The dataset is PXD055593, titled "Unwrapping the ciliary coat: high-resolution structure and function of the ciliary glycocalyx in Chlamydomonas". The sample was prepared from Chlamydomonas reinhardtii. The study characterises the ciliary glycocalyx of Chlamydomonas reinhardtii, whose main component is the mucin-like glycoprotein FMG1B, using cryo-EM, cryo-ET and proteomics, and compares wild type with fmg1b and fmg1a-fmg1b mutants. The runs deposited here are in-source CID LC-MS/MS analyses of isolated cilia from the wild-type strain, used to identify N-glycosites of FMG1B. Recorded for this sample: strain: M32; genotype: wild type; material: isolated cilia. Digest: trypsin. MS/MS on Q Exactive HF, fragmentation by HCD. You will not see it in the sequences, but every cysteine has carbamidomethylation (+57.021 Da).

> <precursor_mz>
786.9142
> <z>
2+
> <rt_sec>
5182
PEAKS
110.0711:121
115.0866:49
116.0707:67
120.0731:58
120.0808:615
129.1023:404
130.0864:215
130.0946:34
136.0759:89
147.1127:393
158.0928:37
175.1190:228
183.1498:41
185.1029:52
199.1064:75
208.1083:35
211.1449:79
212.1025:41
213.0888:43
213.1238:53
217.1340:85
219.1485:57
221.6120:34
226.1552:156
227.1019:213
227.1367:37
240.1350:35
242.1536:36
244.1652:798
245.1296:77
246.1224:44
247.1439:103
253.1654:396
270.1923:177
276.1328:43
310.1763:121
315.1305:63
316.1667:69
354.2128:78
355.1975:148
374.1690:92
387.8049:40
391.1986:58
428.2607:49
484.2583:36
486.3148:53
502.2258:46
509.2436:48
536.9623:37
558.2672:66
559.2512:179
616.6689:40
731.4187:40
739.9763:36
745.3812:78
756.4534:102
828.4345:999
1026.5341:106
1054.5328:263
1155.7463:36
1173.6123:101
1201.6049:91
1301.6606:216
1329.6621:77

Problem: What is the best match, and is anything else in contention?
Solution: IRPFAQDPEFQPK (prob. 99%)

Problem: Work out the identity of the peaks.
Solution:
147.1127,y1
244.1652,y2
745.3812,y6
270.1923,b2
828.4345,b7
1054.5328,b9
1201.6049,b10
1329.6621,b11
129.1023,y1-H2O
130.0864,y1-NH3
226.1552,y2-H2O
227.1367,y2-NH3
354.2128,y3-H2O
355.1975,y3-NH3
253.1654,b2-NH3
1026.5341,a9
1173.6123,a10
1301.6606,a11
199.1064,PE-CO internal
213.0888,DP internal
217.1340,PF-CO internal
227.1019,PE internal
245.1296,PF internal
276.1328,FQ internal
315.1305,AQD internal
316.1667,PFA internal
374.1690,PEF internal
502.2258,PEFQ internal
559.2512,PFAQD internal
120.0808,imm. F

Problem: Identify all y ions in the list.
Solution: y1, y2 and y6.

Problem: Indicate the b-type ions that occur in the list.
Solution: b2, b7, b9, b10 and b11.

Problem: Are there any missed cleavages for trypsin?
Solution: No missed sites.

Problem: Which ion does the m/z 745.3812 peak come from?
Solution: At m/z 745.3812: y6, corresponding to the last 6 residues (PEFQPK), charge 1+.